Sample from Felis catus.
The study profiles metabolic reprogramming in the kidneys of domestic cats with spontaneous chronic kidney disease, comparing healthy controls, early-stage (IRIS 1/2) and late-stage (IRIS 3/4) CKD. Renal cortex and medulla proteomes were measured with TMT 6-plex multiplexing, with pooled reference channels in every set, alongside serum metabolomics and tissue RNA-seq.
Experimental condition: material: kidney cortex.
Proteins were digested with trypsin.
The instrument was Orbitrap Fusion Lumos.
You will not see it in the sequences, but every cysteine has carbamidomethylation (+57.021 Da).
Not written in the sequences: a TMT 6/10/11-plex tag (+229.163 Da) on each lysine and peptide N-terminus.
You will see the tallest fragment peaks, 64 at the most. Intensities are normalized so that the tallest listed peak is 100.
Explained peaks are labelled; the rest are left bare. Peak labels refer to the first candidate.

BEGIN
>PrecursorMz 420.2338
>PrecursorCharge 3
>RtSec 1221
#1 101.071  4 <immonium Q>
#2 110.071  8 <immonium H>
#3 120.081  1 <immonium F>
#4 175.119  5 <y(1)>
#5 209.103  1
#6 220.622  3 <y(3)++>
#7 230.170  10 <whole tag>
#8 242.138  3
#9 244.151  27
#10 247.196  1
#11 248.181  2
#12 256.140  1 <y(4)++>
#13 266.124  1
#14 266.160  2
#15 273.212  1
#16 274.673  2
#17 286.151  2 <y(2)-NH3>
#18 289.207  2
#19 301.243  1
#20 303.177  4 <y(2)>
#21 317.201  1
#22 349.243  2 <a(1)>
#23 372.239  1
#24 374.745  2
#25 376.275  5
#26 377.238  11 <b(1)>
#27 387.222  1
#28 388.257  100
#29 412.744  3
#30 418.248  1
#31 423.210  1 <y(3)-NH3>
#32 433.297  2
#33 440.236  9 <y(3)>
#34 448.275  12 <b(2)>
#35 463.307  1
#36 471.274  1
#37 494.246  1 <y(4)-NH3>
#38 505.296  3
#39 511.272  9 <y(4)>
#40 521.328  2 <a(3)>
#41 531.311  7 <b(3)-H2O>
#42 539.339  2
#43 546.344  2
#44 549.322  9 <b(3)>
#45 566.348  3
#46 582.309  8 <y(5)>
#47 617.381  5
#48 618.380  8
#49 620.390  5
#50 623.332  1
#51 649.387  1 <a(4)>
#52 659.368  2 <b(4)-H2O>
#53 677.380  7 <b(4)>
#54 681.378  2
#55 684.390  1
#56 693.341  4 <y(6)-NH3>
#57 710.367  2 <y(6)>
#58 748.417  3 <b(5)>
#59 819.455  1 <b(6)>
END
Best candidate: FATQAAHQR
Assignment confidence: high, 99%
Modified residues: only the fixed ones
Molecular formula: C52[13C]4H88N17[15N]O15
Calculated monoisotopic mass: 1257.6781 Da
Precursor mass error: +1.2 ppm
Matched intensity: 40%
Backbone bonds with an ion: 8 of 8
Source protein: C2 domain-containing protein (CPNE1, A0ABI7ZVQ2)
Location: 482-490
Species: Felis catus
Observed mass: 1257.680 Da
Order not shown by the fragments: none